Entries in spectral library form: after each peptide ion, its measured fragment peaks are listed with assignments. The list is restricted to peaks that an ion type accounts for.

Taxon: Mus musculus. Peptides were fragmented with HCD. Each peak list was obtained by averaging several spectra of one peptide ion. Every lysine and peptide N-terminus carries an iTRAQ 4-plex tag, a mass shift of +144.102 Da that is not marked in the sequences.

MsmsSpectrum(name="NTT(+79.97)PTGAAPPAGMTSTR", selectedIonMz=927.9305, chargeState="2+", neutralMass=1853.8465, moz=[145.109, 175.119, 231.158, 259.153, 360.200, 363.197, 443.238, 459.225, 464.243, 652.306, 721.301, 723.342, 820.400, 821.392, 840.425, 867.377, 899.435, 900.426, 917.451, 938.398, 988.488, 1059.529, 1116.550, 1217.595, 1296.648, 1297.630, 1298.614, 1314.648, 1397.687, 1481.707], height=[133, 80, 39, 221, 72, 38, 1000, 32, 35, 45, 33, 31, 89, 39, 41, 43, 39, 112, 783, 37, 240, 86, 156, 72, 68, 51, 32, 705, 86, 37], annotation=["intact tag", "y1", "a1", "b1", "b2", "y3", "b3-H3PO4", "y9 2+", "y4", "y6", "b5-H2O", "y7", "y8", "y8 isotope", "b8-H3PO4", "b7", "y9-H2O", "y9-NH3", "y9", "b8", "y10", "y11", "y12", "y13", "y14-H2O", "y14-NH3", "y14-NH3 isotope", "y14", "y15-H3PO4", "b15-H3PO4"])
Confidence in the match: near certain